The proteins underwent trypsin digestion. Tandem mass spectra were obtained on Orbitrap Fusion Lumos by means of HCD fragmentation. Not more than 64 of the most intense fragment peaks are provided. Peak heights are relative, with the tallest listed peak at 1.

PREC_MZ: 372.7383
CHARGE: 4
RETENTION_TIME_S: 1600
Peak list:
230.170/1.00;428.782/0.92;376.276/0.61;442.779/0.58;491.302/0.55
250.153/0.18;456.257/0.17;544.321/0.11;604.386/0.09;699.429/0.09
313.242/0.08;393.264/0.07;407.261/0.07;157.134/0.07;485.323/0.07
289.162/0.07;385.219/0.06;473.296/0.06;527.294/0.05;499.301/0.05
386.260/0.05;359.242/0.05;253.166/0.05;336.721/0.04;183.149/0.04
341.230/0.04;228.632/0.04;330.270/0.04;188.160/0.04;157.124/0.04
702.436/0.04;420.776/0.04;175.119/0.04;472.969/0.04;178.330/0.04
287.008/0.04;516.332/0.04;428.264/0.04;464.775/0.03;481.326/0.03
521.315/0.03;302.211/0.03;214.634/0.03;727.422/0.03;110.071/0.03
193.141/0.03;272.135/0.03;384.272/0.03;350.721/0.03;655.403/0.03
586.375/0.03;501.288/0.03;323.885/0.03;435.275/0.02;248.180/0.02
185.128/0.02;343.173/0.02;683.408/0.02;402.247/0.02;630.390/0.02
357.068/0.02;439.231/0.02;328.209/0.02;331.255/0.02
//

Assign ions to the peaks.
* 376.276 = y1
* 491.302 = y2
* 604.386 = y3
* 481.326 = y4^2
* 435.275 = y7^3
* 472.969 = y8^3
* 185.128 = b2
* 341.230 = b3
* 456.257 = b4
* 228.632 = b4^2
* 527.294 = b5
* 442.779 = b6^2
* 473.296 = y2-H2O
* 586.375 = y3-H2O
* 439.231 = b4-NH3
* 157.134 = a2
* 428.264 = a4
* 499.301 = a5
* 343.173 = internal-RDA
* 385.219 = internal-LRD
* 230.170 = tag ion

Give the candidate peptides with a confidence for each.
ALRDAK[+229.1629]LDK[+229.1629] (prob. 99%)

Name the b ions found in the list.
b2, b3, b4, b5 and b6.

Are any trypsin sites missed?
Missed after R3 and K6; count 2.